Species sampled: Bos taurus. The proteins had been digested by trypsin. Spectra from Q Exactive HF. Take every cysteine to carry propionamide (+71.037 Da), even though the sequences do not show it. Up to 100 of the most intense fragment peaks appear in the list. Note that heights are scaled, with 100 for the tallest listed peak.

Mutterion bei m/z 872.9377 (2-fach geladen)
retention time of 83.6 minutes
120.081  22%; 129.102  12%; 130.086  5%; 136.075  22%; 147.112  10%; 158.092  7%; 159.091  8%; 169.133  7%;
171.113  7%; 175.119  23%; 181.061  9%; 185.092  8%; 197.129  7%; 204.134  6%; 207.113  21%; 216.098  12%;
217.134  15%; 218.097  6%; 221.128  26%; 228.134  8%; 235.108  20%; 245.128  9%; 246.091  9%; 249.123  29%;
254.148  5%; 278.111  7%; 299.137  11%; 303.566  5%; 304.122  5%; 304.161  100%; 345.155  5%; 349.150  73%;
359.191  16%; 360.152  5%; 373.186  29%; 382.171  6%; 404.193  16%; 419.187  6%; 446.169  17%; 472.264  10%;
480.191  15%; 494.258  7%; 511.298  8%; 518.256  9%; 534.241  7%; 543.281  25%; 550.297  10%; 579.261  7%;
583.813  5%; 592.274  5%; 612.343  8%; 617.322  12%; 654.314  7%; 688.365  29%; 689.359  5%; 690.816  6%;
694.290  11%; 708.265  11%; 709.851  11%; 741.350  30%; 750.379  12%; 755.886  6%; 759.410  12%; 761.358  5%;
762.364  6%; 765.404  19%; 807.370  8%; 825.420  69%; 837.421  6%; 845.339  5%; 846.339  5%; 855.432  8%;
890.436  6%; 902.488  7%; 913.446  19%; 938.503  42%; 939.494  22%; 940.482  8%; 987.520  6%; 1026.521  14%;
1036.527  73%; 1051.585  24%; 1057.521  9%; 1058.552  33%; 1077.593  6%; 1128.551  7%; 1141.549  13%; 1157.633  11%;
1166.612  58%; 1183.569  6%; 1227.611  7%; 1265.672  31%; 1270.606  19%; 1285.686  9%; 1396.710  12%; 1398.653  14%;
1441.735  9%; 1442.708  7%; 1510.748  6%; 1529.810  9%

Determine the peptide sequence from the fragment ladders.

Precursor record: m/z 872.9377 | charge 2+ | neutral mass 1743.861 Da.

y ladder, read from the C-terminal end, beginning with water plus a proton (19.018):
y1 175.119: +156.101 = R
y2 304.161: +129.042 = E
y3 419.187: +115.026 = D
y4 518.256: +99.069 = V
y5 617.322: +99.066 = V
y6 688.365: +71.043 = A
y7 825.420: +137.055 = H
y8 938.503: +113.083 = L/I
y9 1051.585: +113.082 = L/I
y10 1166.612: +115.027 = D
y11 1265.672: +99.060 = V
y12 1396.710: +131.038 = M
y13 1510.748: +114.038 = N
Last y ion to whole peptide (MH+): 234.12 = a gap consistent with A + Y, or F + S, or H + P

Take a proton (1.007) as the start and read the b series from the N-terminus:
b2 235.108: +234.101 = a gap consistent with A + Y, or F + S, or H + P
b3 349.150: +114.042 = N
b4 480.191: +131.041 = M
b5 579.261: +99.070 = V
b6 694.290: +115.029 = D
b7 807.370: +113.080 = L/I
b9 1057.521: +250.151 = a gap consistent with H + L/I
b10 1128.551: +71.030 = A
b11 1227.611: +99.060 = V

These steps get as far as [234.101 Da]NMVDLLHAVVDER, leaving the gaps open. L stands for leucine or isoleucine, which have the same mass.

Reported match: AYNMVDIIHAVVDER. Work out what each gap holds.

AY weighs 234.100, for the gap of 234.101.
The peptide's calculated mass is 1743.861 Da.

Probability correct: 99%
Peak assignments: 175.119 = y1; 304.161 = y2; 419.187 = y3; 518.256 = y4; 617.322 = y5; 688.365 = y6; 825.420 = y7; 938.503 = y8; 1051.585 = y9; 1166.612 = y10; 583.813 = y10++; 1265.672 = y11; 1396.710 = y12; 1510.748 = y13; 755.886 = y13++; 837.421 = y14++; 235.108 = b2; 349.150 = b3; 480.191 = b4; 579.261 = b5; 694.290 = b6; 807.370 = b7; 1057.521 = b9; 1128.551 = b10; 1227.611 = b11; 1441.735 = b13; 158.092 = y1-NH3; 207.113 = a2; 171.113 = internal-AV; 218.097 = internal-NM-CO; 246.091 = internal-NM; 278.111 = internal-YN; 136.075 = imm(Y)
Looks chimeric with: TFVQEDIYAEFVER [z=2] - 249.123 = b2; 550.297 = y4; 750.379 = y6; 913.446 = y7; 1026.521 = y8; 1141.549 = y9; 1398.653 = y11